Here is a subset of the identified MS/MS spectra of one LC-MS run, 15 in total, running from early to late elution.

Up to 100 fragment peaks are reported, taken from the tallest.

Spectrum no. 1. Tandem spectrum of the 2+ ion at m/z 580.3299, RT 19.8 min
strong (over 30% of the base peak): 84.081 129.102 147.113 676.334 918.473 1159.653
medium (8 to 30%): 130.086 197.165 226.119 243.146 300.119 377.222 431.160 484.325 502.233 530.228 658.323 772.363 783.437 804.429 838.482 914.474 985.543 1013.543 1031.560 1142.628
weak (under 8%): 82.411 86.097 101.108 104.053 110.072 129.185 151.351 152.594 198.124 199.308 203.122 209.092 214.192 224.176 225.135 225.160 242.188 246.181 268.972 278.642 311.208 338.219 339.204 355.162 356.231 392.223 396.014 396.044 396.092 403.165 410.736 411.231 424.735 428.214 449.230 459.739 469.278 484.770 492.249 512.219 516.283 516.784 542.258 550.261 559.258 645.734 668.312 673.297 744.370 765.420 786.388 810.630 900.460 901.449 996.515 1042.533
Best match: KINKPSDMVK (confidence 99%)
Modified residues: none | Theoretical neutral mass: 1158.6431 Da
Explained peaks: y1-H2O = 129.10, y6 = 676.33, immonium K-NH3 = 84.08, precursor = 1159.65, y8 = 918.47, y1 = 147.11, internal PSDM = 431.16, y1-NH3 = 130.09, y9 = 1031.56, internal PSDMV = 530.23, b9 = 1013.54, y7 = 804.43, b8 = 914.47, b4 = 484.33, y3 = 377.22, y6-H2O = 658.32, internal PSD = 300.12, internal NK = 243.15, b7 = 783.44, a1 = 101.11, y2 = 246.18, immonium L/I = 86.10, b3 = 356.23, y8-NH3 = 901.45, b3-NH3 = 339.20, b2-H2O = 224.18, b2 = 242.19, a2 = 214.19, b3-H2O = 338.22, b9-NH3 = 996.52, y8²⁺ = 459.74, immonium M = 104.05, b2-NH3 = 225.16, y8-H2O = 900.46, y4 = 492.25, b7²⁺ = 392.22, b7-H2O = 765.42, b8-NH3²⁺ = 449.23, internal KPSD = 428.21, y9²⁺ = 516.28

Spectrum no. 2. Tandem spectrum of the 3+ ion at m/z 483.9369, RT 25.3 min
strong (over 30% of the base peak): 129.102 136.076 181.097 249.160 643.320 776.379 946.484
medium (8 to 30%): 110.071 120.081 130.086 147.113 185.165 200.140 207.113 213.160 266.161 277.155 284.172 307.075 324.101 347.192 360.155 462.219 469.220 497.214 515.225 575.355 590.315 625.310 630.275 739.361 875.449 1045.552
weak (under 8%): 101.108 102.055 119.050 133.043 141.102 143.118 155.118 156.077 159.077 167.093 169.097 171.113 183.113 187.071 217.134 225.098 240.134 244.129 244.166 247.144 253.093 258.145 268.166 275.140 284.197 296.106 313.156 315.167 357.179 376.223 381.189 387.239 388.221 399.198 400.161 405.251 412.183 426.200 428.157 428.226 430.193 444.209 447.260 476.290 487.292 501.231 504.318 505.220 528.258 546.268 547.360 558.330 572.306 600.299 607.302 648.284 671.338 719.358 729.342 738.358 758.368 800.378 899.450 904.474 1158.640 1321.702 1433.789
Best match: KYLVAVGEKDAEK (confidence 99%)
Modified residues: none | Theoretical neutral mass: 1448.7875 Da
Explained peaks: immonium Y = 136.08, y1-H2O = 129.10, y7 = 776.38, y9 = 946.48, y8 = 875.45, y1 = 147.11, y10 = 1045.55, y1-NH3 = 130.09, b5 = 575.36, y4 = 462.22, y5 = 590.32, y3 = 347.19, y12 = 1321.70, b4 = 504.32, internal LVA = 284.20, y11 = 1158.64, internal YLVA = 447.26, internal YLV = 376.22, b5-NH3 = 558.33, b2-NH3 = 275.14, internal GEKD = 430.19, y7-H2O = 758.37, a5 = 547.36, immonium E = 102.06, y2-H2O = 258.15, b4-NH3 = 487.29, y4-H2O = 444.21, b3-NH3 = 388.22, internal GEK = 315.17, a1 = 101.11, y6 = 719.36, internal AVGE = 357.18, b3 = 405.25, b3-H2O = 387.24, y5-H2O = 572.31

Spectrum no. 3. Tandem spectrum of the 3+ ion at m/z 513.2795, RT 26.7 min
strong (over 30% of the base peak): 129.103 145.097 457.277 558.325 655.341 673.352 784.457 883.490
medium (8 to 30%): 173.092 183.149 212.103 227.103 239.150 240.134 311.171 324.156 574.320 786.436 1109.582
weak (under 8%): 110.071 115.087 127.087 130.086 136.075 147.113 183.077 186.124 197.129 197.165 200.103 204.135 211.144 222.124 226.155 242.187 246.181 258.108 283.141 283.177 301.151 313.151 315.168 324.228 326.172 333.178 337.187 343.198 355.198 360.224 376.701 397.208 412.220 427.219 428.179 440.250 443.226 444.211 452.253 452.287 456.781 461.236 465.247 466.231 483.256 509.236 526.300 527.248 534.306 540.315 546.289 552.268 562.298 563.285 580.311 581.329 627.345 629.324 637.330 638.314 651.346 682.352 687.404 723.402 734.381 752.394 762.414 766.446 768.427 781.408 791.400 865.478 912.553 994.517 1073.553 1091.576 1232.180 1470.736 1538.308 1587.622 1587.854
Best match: TAQKPEPIDTPNVK (confidence 99%)
Modified residues: none | Theoretical neutral mass: 1536.8148 Da
Explained peaks: y1-H2O = 129.10, y4 = 457.28, a2 = 145.10, y6 = 673.35, y8 = 883.49, b6 = 655.34, y5 = 558.33, y10 = 1109.58, b2 = 173.09, internal PN = 212.10, internal PI-CO = 183.15, internal PNV = 311.17, internal PEP = 324.16, y7 = 786.44, internal PE = 227.10, y1 = 147.11, internal PID = 326.17, internal PI = 211.14, y4-NH3 = 440.25, y1-NH3 = 130.09, internal AQ = 200.10, y2 = 246.18, internal KPE-H2O = 337.19, b4-NH3 = 412.22, b7 = 752.39, y5-H2O = 540.32, b8 = 865.48, b3 = 301.15, y3 = 360.22, internal KPE = 355.20, b7-H2O = 734.38, internal KP = 226.16, y3-NH3 = 343.20, internal DTPN = 428.18, y9-H2O = 994.52, b6-H2O = 637.33, b5 = 526.30, b6-NH3 = 638.31, internal PEPID = 552.27, y10-H2O²⁺ = 546.29, internal PIDT = 427.22, internal KPEP = 452.25, y10-H2O = 1091.58, y7-H2O = 768.43, b7²⁺ = 376.70, b3-H2O = 283.14, internal QKPE = 483.26, internal TPN = 313.15, a6 = 627.35

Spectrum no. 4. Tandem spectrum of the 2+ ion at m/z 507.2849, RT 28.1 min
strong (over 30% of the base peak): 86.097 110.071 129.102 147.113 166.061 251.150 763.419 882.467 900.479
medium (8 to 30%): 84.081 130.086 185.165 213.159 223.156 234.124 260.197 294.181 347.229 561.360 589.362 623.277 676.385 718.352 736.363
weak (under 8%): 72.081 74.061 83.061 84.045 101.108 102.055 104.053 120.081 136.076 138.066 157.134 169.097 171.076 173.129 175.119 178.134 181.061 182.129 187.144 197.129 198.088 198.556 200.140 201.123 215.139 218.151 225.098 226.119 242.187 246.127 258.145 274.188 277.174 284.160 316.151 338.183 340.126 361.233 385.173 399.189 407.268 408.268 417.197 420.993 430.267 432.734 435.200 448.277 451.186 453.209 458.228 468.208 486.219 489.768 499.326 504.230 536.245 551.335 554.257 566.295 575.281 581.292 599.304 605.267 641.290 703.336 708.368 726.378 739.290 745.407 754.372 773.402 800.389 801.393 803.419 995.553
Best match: IHSDLTSLK (confidence 99%)
Modified residues: none | Theoretical neutral mass: 1012.5553 Da
Explained peaks: y8 = 900.48, y7 = 763.42, immonium L/I = 86.10, immonium H = 110.07, b2 = 251.15, y1 = 147.11, y8-H2O = 882.47, y1-H2O = 129.10, immonium K-NH3 = 84.08, y1-NH3 = 130.09, y5 = 561.36, b7-H2O = 736.36, a2 = 223.16, y3 = 347.23, y2 = 260.20, y6 = 676.39, y7-H2O = 745.41, internal HS = 225.10, y4 = 448.28, b4 = 453.21, b7 = 754.37, internal SDLT = 417.20, internal SDL = 316.15, internal HSD = 340.13, internal SL-CO = 173.13, b5 = 566.30, b3 = 338.18, a7 = 726.38, internal LT-CO = 187.14, internal SL = 201.12, immonium K = 101.11, immonium T = 74.06, y2-H2O = 242.19, internal LT-H2O = 197.13, b4-H2O = 435.20, y4-H2O = 430.27, internal LT = 215.14

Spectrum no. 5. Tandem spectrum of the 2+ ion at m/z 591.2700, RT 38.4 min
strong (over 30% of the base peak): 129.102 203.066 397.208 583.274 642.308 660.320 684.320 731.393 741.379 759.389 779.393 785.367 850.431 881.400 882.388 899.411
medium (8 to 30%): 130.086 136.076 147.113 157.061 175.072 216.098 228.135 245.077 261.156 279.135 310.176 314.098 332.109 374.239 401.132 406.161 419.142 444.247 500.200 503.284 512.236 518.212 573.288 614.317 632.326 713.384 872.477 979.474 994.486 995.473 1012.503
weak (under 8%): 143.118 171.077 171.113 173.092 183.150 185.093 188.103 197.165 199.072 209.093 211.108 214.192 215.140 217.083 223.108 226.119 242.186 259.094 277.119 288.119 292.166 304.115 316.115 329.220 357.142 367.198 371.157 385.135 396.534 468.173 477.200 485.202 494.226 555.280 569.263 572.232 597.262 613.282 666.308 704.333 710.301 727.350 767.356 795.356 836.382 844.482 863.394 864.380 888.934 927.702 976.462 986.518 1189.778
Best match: SDEAFEELNK (confidence 99%)
Modified residues: none | Theoretical neutral mass: 1180.5248 Da
Explained peaks: y1-H2O = 129.10, y6 = 779.39, y7 = 850.43, b2 = 203.07, y5 = 632.33, b3 = 332.11, y2 = 261.16, a2 = 175.07, y1 = 147.11, y1-NH3 = 130.09, b3-H2O = 314.10, y8 = 979.47, y4 = 503.28, internal FEE = 406.16, y5-H2O = 614.32, y3 = 374.24, internal EAFE = 477.20, b4-H2O = 385.14, internal DEA = 316.12, a3 = 304.12
Further peaks fit a co-eluting peptide: KISDESVLNTTADSYK/3 at m/z 590.96, with b2 = 242.19, y2 = 310.18, b3 = 329.22, y3 = 397.21, b4 = 444.25, y4 = 512.24, b5 = 573.29, y5 = 583.27, b6 = 660.32, y6 = 684.32, b7 = 759.39, y7 = 785.37, b8 = 872.48, y8 = 899.41, b9 = 986.52

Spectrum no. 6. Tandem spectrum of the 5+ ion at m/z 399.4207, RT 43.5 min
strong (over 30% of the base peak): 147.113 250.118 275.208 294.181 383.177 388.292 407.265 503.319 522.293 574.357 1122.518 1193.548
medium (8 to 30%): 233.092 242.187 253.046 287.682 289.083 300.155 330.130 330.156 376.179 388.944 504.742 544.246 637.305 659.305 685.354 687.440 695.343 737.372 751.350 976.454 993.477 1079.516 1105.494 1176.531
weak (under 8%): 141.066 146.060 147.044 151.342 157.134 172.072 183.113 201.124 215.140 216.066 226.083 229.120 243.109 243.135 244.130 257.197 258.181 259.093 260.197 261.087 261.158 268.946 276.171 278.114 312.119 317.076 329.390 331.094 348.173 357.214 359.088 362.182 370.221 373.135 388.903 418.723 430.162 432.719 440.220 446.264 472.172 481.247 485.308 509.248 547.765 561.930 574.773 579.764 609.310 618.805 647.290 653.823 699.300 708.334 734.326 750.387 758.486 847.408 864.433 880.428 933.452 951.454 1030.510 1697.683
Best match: INGADKQHIEEAIADLKK (confidence 99%)
Modified residues: none | Theoretical neutral mass: 1992.0640 Da
Explained peaks: y5 = 574.36, y3 = 388.29, y1 = 147.11, y4 = 503.32, y2 = 275.21, b14-NH3²⁺ = 737.37, y6 = 687.44, internal EEA = 330.13, y5²⁺ = 287.68, internal IAD = 300.16, internal EEA-H2O = 312.12, internal DKQH = 509.25, b8 = 864.43, b8-NH3 = 847.41, b12²⁺ = 653.82, y2-H2O = 257.20, internal DLK = 357.21, b8²⁺ = 432.72, y4-H2O = 485.31, y2-NH3 = 258.18, internal NGA = 243.11

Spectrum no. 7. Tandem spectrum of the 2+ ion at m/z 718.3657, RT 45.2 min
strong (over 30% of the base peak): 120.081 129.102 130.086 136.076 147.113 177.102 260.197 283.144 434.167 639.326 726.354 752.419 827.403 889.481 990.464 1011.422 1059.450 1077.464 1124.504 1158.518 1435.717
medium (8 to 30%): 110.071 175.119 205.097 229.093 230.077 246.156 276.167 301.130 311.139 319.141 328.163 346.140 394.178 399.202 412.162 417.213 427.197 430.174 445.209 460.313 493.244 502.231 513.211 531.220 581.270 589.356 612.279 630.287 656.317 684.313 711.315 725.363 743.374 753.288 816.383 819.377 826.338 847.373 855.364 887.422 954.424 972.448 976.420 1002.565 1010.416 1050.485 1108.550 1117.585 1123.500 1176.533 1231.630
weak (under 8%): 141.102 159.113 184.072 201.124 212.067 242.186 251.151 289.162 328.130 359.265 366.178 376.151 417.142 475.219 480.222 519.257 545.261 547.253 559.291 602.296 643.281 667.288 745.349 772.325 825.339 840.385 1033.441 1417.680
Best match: GFNDIHYETVIK (confidence 99%)
Modified residues: none | Theoretical neutral mass: 1434.7143 Da
Explained peaks: y7 = 889.48, y1 = 147.11, a2 = 177.10, y1-H2O = 129.10, immonium F = 120.08, b9 = 1077.46, b9-H2O = 1059.45, immonium Y = 136.08, y1-NH3 = 130.09, y6 = 752.42, precursor = 1435.72, b10-H2O = 1158.52, b4 = 434.17, y2 = 260.20, b6 = 684.31, b8 = 976.42, b2 = 205.10, y10 = 1231.63, b7 = 847.37, immonium H = 110.07, b10 = 1176.53, y8 = 1002.57, y5 = 589.36, b3-H2O = 301.13, internal ND = 230.08, y4 = 460.31, internal HYET = 531.22, a6 = 656.32, a7 = 819.38, internal HYE = 430.17, y9 = 1117.59, internal HYE-H2O = 412.16, b3 = 319.14, internal IH = 251.15, b5 = 547.25, a5 = 519.26, internal NDIH = 480.22, internal TV = 201.12, b6-NH3 = 667.29, internal DIH = 366.18, y3 = 359.27, b4-NH3 = 417.14, y2-H2O = 242.19
Further peaks fit a co-eluting peptide: YFLGQDEYENR/2 at m/z 717.32, with y1 = 175.12, y2 = 289.16, b2 = 311.14, y4 = 581.27, y6 = 825.34, y8 = 1010.42, y9 = 1123.50

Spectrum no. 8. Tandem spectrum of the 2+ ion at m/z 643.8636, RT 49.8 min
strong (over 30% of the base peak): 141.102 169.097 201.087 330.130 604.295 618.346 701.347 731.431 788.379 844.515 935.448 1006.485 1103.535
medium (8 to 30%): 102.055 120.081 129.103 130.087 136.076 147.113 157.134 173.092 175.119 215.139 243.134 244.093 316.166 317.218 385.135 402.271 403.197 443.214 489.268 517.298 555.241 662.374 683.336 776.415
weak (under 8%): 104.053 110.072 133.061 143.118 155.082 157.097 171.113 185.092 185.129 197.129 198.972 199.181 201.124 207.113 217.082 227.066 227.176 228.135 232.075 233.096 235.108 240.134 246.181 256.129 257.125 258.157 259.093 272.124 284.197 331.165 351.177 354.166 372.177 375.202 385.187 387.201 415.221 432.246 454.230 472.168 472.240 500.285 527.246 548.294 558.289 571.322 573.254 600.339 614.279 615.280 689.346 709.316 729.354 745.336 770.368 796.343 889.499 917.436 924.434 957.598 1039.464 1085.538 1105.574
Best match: AEELIITDGVVK (confidence 99%)
Modified residues: none | Theoretical neutral mass: 1285.7129 Da
Explained peaks: y7 = 731.43, b2 = 201.09, y6 = 618.35, b3 = 330.13, y8 = 844.52, y5 = 517.30, a2 = 173.09, y1 = 147.11, y1-H2O = 129.10, y4 = 402.27, b4 = 443.21, immonium E = 102.06, y1-NH3 = 130.09, y2 = 246.18, internal DGV = 272.12, y9 = 957.60, internal EEL = 372.18, y6-H2O = 600.34, internal EEL-H2O = 354.17, a4 = 415.22

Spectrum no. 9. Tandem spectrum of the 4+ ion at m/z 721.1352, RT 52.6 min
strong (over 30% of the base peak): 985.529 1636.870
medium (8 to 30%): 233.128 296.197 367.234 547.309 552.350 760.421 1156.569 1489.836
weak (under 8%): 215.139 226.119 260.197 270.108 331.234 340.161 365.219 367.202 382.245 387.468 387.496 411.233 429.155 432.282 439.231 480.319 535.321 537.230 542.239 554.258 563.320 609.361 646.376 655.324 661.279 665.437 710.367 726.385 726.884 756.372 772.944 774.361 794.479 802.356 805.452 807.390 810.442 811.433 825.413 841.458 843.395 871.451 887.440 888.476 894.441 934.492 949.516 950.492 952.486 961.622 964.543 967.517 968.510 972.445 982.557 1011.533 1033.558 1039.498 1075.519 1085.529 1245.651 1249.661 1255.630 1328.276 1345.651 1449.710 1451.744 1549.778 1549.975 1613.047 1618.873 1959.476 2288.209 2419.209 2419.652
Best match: GKPVVALESTIISHGM[+15.9949]PYPQNVDTALK (confidence 99%)
Modified residues: oxidation on M16 | Theoretical neutral mass: 2880.5055 Da
Explained peaks: y9 = 985.53, b16 = 1636.87, y7 = 760.42, y5 = 547.31, internal PVV = 296.20, b15 = 1489.84, b6 = 552.35, internal PVVA = 367.23, y4 = 432.28, b7 = 665.44, y17²⁺ = 950.49, y6 = 646.38, y8 = 888.48, internal PQNVD = 554.26, y11 = 1245.65, internal SHGM[+15.9949] = 429.16, internal PQ = 226.12, b8 = 794.48, y8-NH3 = 871.45, internal PQN = 340.16, internal PVVALE = 609.36, b10 = 982.56, internal PVVAL = 480.32, internal PQNV = 439.23, b16-H2O = 1618.87, y2 = 260.20, y9-NH3 = 968.51, b10-H2O = 964.54, y3 = 331.23, b4-NH3 = 365.22, y13 = 1449.71, internal TI = 215.14, y9-H2O = 967.52, b4 = 382.25, b6-NH3 = 535.32

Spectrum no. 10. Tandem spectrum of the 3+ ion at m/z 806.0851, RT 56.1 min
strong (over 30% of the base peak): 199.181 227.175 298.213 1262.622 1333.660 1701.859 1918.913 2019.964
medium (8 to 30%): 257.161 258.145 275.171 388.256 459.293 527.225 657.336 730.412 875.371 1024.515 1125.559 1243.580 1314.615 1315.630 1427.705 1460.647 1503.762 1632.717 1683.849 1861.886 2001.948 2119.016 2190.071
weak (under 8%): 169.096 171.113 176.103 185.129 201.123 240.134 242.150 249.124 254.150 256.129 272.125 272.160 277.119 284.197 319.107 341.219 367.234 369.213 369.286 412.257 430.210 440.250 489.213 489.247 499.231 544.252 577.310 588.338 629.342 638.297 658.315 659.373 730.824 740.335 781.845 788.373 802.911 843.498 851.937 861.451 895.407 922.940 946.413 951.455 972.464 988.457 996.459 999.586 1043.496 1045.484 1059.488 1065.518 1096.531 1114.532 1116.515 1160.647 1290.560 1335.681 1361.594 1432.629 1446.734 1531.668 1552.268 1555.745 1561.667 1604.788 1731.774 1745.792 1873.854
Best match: LLAVTGC[+57.0215]PTGIAHTYMAAEALQK (confidence 99%)
Modified residues: carbamidomethylation on C7 | Theoretical neutral mass: 2415.2290 Da
Explained peaks: y16 = 1701.86, y19 = 2019.96, b2 = 227.18, a2 = 199.18, b3 = 298.21, y12 = 1333.66, y11 = 1262.62, y18 = 1918.91, y10 = 1125.56, y21 = 2190.07, y16-H2O = 1683.85, y20 = 2119.02, y9 = 1024.52, y14 = 1503.76, y2-NH3 = 258.15, y4 = 459.29, y17 = 1861.89, y19-H2O = 2001.95, y2 = 275.17, y3 = 388.26, y7 = 730.41, y2-H2O = 257.16, y6 = 659.37, internal AVT = 272.16, y5 = 588.34, internal TGC[+57.0215] = 319.11, internal PTGIA = 440.25, y8 = 861.45, internal LA = 185.13, internal AV = 171.11, internal PTG = 256.13, y13 = 1446.73, internal PTGI = 369.21, internal PTGIAH = 577.31, internal VT = 201.12, y17-NH3²⁺ = 922.94, internal LQ = 242.15, internal AAE = 272.13, y15²⁺ = 802.91, y18-NH3²⁺ = 951.46, internal AVT-H2O = 254.15, internal LAV = 284.20

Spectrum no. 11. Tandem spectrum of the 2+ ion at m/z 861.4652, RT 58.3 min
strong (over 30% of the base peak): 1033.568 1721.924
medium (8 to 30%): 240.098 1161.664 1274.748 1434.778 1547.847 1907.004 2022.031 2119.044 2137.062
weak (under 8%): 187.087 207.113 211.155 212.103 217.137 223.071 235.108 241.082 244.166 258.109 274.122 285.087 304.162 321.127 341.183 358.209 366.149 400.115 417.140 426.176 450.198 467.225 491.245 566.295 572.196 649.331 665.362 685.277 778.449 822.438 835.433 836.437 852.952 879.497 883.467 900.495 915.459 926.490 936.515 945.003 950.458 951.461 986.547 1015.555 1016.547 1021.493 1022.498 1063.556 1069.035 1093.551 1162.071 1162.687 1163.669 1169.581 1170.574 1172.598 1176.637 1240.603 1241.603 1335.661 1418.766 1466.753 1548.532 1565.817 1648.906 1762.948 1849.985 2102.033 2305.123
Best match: RVPLYGVDYLIEER (confidence 90%)
Modified residues: none | Theoretical neutral mass: 1720.9148 Da
Explained peaks: precursor = 1721.92, b8 = 900.50, b12 = 1418.77, y6 = 822.44, y12 = 1466.75, precursor-NH3²⁺ = 852.95, y2 = 304.16, y9 = 1093.55, y13 = 1565.82, b10 = 1176.64, b9 = 1063.56, b8-NH3 = 883.47
Further peaks fit a co-eluting peptide: EQWNDGSNTLC[+57.0215]IKPGTIVVYER/3 at m/z 860.42, with b2 = 258.11, y3 = 467.23, y4 = 566.30, y5 = 665.36, y6 = 778.45, y7 = 879.50, y8 = 936.52, y9 = 1033.57, y10 = 1161.66, y11 = 1274.75, y12 = 1434.78, y14 = 1648.91, y15 = 1762.95, y16 = 1849.99, y17 = 1907.00, y18 = 2022.03

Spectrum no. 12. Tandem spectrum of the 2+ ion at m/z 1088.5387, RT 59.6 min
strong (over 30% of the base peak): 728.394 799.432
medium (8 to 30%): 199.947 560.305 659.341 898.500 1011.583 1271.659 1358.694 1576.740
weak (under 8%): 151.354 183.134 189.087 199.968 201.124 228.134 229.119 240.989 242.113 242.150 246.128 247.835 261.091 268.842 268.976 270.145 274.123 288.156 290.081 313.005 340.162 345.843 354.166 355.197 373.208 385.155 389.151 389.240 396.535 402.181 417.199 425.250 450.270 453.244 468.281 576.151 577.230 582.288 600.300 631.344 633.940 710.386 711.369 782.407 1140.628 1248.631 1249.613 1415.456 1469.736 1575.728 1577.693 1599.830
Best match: STVEC[+57.0215]LQSMELVAPAGNLEK (confidence 99%)
Modified residues: carbamidomethylation on C5 | Theoretical neutral mass: 2175.0552 Da
Explained peaks: y7 = 728.39, y8 = 799.43, y13 = 1358.69, y9 = 898.50, y10 = 1011.58, y5 = 560.31, y12 = 1271.66, y11 = 1140.63, b3-H2O = 270.15, y7-H2O = 710.39, internal C[+57.0215]LQ = 402.18, internal PAGNLE = 582.29, y14-NH3 = 1469.74, y15 = 1599.83, y8-NH3 = 782.41, y6 = 631.34, y7-NH3 = 711.37, internal PAGNL = 453.24, internal EC[+57.0215] = 290.08, internal PAGN = 340.16, internal VEC[+57.0215] = 389.15, internal C[+57.0215]L-CO = 246.13, y3 = 389.24, b5 = 577.23, internal NL = 228.13, internal C[+57.0215]L = 274.12, internal LQ = 242.15, b3 = 288.16, internal VE = 229.12, b4 = 417.20, internal TV = 201.12, b2 = 189.09, internal ME = 261.09

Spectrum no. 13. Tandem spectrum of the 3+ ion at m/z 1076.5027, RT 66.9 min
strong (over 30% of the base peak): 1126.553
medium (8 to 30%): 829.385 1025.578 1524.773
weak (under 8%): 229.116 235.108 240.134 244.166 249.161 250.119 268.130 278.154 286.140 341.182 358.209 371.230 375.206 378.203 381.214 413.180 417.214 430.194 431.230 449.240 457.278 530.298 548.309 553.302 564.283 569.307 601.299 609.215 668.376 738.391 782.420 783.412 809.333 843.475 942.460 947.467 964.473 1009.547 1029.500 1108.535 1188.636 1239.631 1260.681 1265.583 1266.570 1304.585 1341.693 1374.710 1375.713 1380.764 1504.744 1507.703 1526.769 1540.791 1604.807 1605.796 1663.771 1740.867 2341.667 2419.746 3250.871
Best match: ASVTQNSIYMYDSGGEPSTIPSLSYEQFR (confidence 90%)
Modified residues: none | Theoretical neutral mass: 3226.4765 Da
Explained peaks: y9 = 1126.55, y13 = 1524.77, y6 = 829.39, y8 = 1029.50, internal PST-H2O = 268.13, y10 = 1239.63, y9-H2O = 1108.54, internal PST = 286.14, b6 = 601.30, y7 = 942.46, b3-H2O = 240.13, b4-H2O = 341.18, b9 = 964.47

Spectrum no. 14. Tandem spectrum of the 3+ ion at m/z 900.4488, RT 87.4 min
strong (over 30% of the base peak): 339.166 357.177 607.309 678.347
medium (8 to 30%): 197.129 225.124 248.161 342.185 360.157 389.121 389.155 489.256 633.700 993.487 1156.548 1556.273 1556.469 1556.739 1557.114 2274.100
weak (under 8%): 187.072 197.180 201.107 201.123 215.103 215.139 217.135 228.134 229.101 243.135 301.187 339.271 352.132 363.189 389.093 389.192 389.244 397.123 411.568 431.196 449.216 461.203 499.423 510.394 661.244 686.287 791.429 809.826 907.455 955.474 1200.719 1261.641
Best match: ELNIPMLFIGTGEQYSDIAPFDTK (confidence 90%)
Modified residues: none | Theoretical neutral mass: 2698.3200 Da
Explained peaks: y5 = 607.31, y6 = 678.35, b3 = 357.18, b3-H2O = 339.17, y9 = 993.49, internal PFD = 360.16, y10 = 1156.55, b2-H2O = 225.12, internal IPM = 342.19, internal PMLF = 489.26, y2 = 248.16, internal PM = 229.10, internal PFDT = 461.20, b2 = 243.14, y7 = 791.43, y3 = 363.19, internal APFD = 431.20, internal LN = 228.13, a2 = 215.14, internal PM-CO = 201.11, internal GE = 187.07

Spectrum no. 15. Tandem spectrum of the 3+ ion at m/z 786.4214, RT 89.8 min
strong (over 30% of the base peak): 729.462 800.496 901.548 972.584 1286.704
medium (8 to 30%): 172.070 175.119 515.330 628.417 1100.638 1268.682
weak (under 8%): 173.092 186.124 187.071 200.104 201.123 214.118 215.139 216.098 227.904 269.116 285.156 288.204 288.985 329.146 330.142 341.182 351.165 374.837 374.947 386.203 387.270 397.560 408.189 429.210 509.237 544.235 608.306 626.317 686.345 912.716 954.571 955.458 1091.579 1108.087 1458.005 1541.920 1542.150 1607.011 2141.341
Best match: GNLTGTVSQNVDAQATATLQVLR (confidence 99%)
Modified residues: none | Theoretical neutral mass: 2356.2347 Da
Explained peaks: y8 = 901.55, y9 = 972.58, y6 = 729.46, y7 = 800.50, y12 = 1286.70, y5 = 628.42, y10 = 1100.64, b2 = 172.07, y4 = 515.33, y12-H2O = 1268.68, y1 = 175.12, y9-H2O = 954.57, internal NVD = 329.15, b7-NH3 = 626.32, internal NV = 214.12, y2 = 288.20, internal VSQN = 429.21, b4 = 386.20, b10-NH3 = 955.46, b3 = 285.16, y3 = 387.27, internal DA = 187.07, internal SQ = 216.10, internal NV-CO = 186.12, internal AQ = 200.10, internal LT = 215.14, internal AT = 173.09, internal SQN = 330.14, internal TV = 201.12

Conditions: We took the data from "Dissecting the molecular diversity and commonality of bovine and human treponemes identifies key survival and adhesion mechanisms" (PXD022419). Sample conditions: organism: Treponema phagedenis; material: cell pellet. Proteins were cut into peptides with trypsin. The peptides were measured on Q Exactive.